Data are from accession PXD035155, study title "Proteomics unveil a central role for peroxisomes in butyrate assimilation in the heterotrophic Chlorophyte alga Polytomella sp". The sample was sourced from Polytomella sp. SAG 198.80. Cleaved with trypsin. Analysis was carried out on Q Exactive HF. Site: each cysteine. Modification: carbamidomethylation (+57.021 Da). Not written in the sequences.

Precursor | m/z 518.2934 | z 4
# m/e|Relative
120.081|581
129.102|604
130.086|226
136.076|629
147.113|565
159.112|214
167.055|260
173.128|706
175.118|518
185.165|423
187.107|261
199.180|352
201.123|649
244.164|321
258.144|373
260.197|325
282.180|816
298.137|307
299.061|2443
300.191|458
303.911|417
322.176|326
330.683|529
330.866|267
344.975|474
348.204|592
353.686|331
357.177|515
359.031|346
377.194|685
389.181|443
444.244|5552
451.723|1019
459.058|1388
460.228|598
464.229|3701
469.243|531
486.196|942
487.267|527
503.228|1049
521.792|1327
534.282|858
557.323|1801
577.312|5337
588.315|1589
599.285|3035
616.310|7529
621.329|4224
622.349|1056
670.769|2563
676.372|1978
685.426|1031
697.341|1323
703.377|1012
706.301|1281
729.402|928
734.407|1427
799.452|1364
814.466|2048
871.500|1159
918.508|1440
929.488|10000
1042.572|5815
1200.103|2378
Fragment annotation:
m/z 147.113: y(1)+
m/z 444.244: y(4)+
m/z 557.323: y(5)+
m/z 685.426: y(6)+
m/z 814.466: y(7)+
m/z 929.488: y(8)+
m/z 1042.572: y(9)+
m/z 521.792: y(9)++
m/z 348.204: y(9)+++
m/z 389.181: b(3)+
m/z 503.228: b(4)+
m/z 616.310: b(5)+
m/z 729.402: b(6)+
m/z 129.102: y(1)-H2O+
m/z 130.086: y(1)-NH3+
m/z 258.144: y(2)-H2O+
m/z 486.196: b(4)-NH3+
m/z 599.285: b(5)-NH3+
m/z 588.315: a(5)+
m/z 159.112: int. VS-CO
m/z 173.128: int. SL-CO
m/z 187.107: int. VS
m/z 201.123: int. SL
m/z 282.180: int. LPA
m/z 298.137: int. PAE
m/z 300.191: int. IVS
m/z 357.177: int. ENL
Shortlist:
  KMENLIVSLIDEKLPAEK | confident
Modified residues: none | Formula: C92H160N22O29S | Theoretical neutral mass: 2069.1442 Da | Precursor mass error: +0.1 ppm | Share of listed intensity explained: 53% | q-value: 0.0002 | Protein match: Nitroreductase domain-containing protein (PPAR00522_LOCUS21423, A0A7S0VSV4) | Protein positions: 149-166 | Residues whose order the peaks leave open: K1-E3, V7-L9, P15-E17